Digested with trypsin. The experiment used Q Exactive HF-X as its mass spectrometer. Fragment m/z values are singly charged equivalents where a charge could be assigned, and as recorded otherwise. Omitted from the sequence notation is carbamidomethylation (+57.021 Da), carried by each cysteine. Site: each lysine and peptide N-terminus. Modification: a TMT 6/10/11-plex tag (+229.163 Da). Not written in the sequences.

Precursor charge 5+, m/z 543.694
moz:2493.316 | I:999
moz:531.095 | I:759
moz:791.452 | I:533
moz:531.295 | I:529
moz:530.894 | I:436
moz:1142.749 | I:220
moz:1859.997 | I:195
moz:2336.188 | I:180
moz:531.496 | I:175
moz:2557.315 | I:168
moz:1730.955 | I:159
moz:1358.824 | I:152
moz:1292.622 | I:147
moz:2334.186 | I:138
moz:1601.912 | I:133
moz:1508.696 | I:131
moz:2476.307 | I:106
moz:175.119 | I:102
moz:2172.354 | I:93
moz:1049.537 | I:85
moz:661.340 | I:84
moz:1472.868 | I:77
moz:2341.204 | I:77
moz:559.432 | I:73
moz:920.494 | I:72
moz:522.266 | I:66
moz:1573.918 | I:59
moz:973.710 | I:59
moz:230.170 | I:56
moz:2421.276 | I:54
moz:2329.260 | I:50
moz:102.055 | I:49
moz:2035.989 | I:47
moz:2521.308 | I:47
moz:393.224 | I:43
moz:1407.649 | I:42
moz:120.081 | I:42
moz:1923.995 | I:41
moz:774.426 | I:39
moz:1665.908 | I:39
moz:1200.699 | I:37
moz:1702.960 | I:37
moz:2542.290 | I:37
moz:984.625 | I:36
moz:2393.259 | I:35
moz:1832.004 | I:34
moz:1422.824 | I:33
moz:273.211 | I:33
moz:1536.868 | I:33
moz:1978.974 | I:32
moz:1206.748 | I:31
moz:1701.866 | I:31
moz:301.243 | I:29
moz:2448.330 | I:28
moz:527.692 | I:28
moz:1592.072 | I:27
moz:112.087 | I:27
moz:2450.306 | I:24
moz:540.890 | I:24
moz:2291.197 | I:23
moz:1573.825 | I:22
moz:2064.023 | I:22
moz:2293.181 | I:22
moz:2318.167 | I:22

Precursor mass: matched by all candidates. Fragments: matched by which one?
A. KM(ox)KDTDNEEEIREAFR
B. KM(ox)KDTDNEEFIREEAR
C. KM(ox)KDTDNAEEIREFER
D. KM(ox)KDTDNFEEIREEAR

Option A, KM(ox)KDTDNEEEIREAFR. How many b and y ions match? 15 for A, 10 for B, 7 for C and 7 for D.

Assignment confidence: very high, 99%
Ion assignments:
102.055 imm. E
112.087 imm. R-NH3
120.081 imm. F
175.119 y1
230.170 intact tag
393.224 y3
522.266 y4
530.894 prec-CH4SO^5
531.095 prec-CH4SO^5+i
531.295 prec-CH4SO^5+2i
531.496 prec-CH4SO^5+3i
559.432 a1
661.340 y5-NH3
774.426 y6-NH3
791.452 y6
920.494 y7
1049.537 y8
1142.749 b4-CH4SO
1206.748 b4
1292.622 y10
1358.824 b6-CH4SO
1407.649 y11
1422.824 b6
1472.868 b7-CH4SO
1508.696 y12
1536.868 b7
1601.912 b8-CH4SO
1665.908 b8
1730.955 b9-CH4SO
1859.997 b10-CH4SO
1923.995 b10
2064.023 y15-CH4SO
2329.260 b14-CH4SO
2393.259 b14